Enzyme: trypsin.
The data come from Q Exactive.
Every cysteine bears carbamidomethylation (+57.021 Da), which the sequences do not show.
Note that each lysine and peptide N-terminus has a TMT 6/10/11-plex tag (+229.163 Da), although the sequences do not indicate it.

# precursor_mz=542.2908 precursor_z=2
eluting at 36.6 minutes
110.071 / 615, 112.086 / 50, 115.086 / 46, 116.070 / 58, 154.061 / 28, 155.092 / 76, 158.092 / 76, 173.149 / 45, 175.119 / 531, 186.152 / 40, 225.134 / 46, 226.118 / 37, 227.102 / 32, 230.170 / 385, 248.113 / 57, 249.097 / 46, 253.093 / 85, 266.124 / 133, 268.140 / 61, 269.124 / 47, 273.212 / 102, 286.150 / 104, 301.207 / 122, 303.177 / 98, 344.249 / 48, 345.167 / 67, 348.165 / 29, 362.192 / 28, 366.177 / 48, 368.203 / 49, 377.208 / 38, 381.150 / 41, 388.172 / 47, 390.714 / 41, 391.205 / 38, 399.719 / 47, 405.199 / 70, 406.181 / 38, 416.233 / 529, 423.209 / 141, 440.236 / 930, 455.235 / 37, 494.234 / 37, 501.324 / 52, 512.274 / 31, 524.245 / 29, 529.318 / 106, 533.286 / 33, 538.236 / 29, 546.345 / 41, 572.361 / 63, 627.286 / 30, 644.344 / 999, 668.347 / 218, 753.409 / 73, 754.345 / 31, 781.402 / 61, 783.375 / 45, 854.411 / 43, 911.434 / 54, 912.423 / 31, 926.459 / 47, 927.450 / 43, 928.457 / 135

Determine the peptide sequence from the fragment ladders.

Neutral mass 1082.567 Da (precursor m/z 542.2908, 2+).

Stepping through the y ions from the C-terminus, beginning from water plus a proton (19.018):
y1 175.119: +156.101 = R
y2 303.177: +128.058 = Q
y3 440.236: +137.059 = H
y5 668.347: +228.111 = a gap consistent with D + L/I, or E + V, or M + P
y6 783.375: +115.028 = D
The gap from the last y ion to the whole peptide (MH+) is 300.20, which corresponds to A with the terminal +229.16

b series, N-terminal end first, starting from the mass of a proton (1.007):
b1 301.207: +300.200 = A with the terminal +229.16
b2 416.233: +115.026 = D
b3 529.318: +113.085 = L/I
b4 644.344: +115.026 = D
b5 781.402: +137.058 = H
Whole peptide (MH+, less water) minus the last b ion: 284.16 = a gap consistent with Q + R

Answer: the peptide is ADLDHQR, with calculated mass 1082.567 Da. These steps cannot tell L from I.

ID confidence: 99%
Fragment annotation:
644.344 b(4)
440.236 y(3)
110.071 immonium H
175.119 y(1)
416.233 b(2)
230.170 tag ion
668.347 y(5)
423.209 y(3)-NH3
266.124 internal HQ
301.207 b(1)
529.318 b(3)
286.150 y(2)-NH3
273.212 a(1)
303.177 y(2)
253.093 internal DH
158.092 y(1)-NH3
753.409 a(5)
781.402 b(5)
501.324 a(3)
112.086 immonium R-NH3
366.177 internal LDH
783.375 y(6)
381.150 internal DHQ
391.205 b(5)++
455.235 b(6)++
494.234 internal LDHQ
533.286 p-H2O++
538.236 y(4)-NH3